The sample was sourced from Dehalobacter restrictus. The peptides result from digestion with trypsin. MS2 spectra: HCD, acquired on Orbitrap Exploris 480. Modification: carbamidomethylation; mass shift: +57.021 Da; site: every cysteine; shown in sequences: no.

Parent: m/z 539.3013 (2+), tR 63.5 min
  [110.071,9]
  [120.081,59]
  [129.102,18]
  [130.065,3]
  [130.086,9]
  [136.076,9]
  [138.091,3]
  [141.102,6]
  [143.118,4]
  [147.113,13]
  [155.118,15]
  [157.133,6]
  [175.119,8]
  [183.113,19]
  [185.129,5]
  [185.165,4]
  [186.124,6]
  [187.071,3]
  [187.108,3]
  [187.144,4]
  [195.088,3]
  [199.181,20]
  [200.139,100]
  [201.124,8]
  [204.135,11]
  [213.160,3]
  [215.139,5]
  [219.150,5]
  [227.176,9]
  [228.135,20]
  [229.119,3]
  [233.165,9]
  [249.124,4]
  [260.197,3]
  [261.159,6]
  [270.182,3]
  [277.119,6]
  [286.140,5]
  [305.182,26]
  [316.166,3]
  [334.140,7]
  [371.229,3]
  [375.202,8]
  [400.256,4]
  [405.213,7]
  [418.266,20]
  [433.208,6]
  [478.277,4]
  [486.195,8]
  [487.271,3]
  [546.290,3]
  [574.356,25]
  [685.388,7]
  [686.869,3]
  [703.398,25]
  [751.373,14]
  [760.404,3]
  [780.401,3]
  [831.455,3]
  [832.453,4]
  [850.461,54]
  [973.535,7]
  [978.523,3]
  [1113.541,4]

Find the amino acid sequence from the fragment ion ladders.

The neutral mass is 1076.588 Da for the 2+ precursor at m/z 539.3013.

y ladder, read from the C-terminal end, beginning with water plus a proton (19.018):
y1 147.113: +128.095 = K
y2 204.135: +57.022 = G
y3 305.182: +101.047 = T
y4 418.266: +113.084 = L/I
y(n) 574.356: +156.090 = perhaps R, or G + V (order unknown)
y(n) 703.398: +129.042 = E
y(n) 850.461: +147.063 = F
MH+ minus the last y ion: 227.13 = perhaps A + R, or L/I + N, or Q + V (order unknown)

The b ions, taken from the N-terminus, build up from a proton (1.007):
b2 228.135: +227.128 = perhaps A + R, or L/I + N, or Q + V (order unknown)
b3 375.202: +147.067 = F

That gives [227.128]FE[156.090]LTGK; these steps do not settle the rest. L is written for L/I.

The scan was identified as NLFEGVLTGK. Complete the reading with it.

The gap of 227.128 is NL, calculated 227.127.
The gap of 156.090 is GV, calculated 156.090.
The peptide's calculated mass is 1076.587 Da.

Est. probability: 99%
Matched peaks:
- 200.139: a2
- 120.081: Imm-F
- 850.461: y8
- 305.182: y3
- 574.356: y6
- 703.398: y7
- 228.135: b2
- 418.266: y4
- 129.102: y1-H2O
- 147.113: y1
- 204.135: y2
- 233.165: internal-LF-CO
- 130.086: y1-NH3
- 375.202: b3
- 685.388: y7-H2O
- 334.140: internal-FEG
- 261.159: internal-LF
- 277.119: internal-FE
- 186.124: y2-H2O
- 433.208: internal-FEGV
- 286.140: internal-EGV
- 215.139: internal-LT
- 185.165: internal-VL-CO
- 187.144: internal-LT-CO
- 832.453: y8-H2O
- 249.124: internal-FE-CO
- 400.256: y4-H2O
- 213.160: internal-VL
- 371.229: internal-GVLT
- 187.108: y2-NH3
- 187.071: internal-EG
- 270.182: internal-GVL